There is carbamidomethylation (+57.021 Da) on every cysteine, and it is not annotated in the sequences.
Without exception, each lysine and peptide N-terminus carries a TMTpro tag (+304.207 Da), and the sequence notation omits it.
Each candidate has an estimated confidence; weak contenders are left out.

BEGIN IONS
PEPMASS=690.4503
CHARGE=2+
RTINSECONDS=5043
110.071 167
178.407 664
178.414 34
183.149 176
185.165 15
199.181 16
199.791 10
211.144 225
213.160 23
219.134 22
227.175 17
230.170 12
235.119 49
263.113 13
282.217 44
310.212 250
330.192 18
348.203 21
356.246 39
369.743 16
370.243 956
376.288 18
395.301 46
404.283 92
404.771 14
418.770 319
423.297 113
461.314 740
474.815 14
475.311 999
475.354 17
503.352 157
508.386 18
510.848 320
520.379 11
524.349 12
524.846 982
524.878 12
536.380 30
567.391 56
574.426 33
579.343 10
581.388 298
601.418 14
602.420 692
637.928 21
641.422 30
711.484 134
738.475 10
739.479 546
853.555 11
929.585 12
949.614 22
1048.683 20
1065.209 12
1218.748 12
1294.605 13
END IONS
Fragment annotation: 219.134 (y2 +LS), 641.422 (y6), 404.283 (b1 +V), 503.352 (b2 +V), 602.420 (b3 +V), 739.479 (b4 +H), 418.770 (b5^2 +P), 949.614 (b6 +L), 475.311 (b6^2), 1048.683 (b7 +V), 524.846 (b7^2), 581.388 (b8^2 +L), 637.928 (b9^2 +L), 376.288 (a1), 475.354 (a2), 574.426 (a3), 711.484 (a4), 183.149 (int(PL-CO)), 185.165 (int(LV-CO)), 199.181 (int(LL-CO)), 211.144 (int(PL)), 213.160 (int(LV)), 227.175 (int(LL)), 235.119 (int(HP)), 310.212 (int(PLV)), 348.203 (int(HPL)), 423.297 (int(PLVL)), 536.380 (int(PLVLL)), 110.071 (imm(H))
First choice: VVVHPLVLLS
Confidence in the match: almost certain, 99%
Monoisotopic mass: 1378.8873 Da | Precursor mass error: -0.9 ppm | Explained intensity: 64% | Backbone bonds with an ion: 9 of 9 | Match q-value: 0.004

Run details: This one is from Homo sapiens. Recorded for this sample: strain: HCT116; material: cell lysate; extract: soluble fraction after 48-58 °C heat gradient; multiplexed treatments: water control, O-acetyl-ADP-ribose, ADP-ribose, nicotinamide, NAD, AMP (1 mM each). Protease used: trypsin. Fragmentation was carried out by HCD, with Orbitrap Fusion Lumos as the instrument.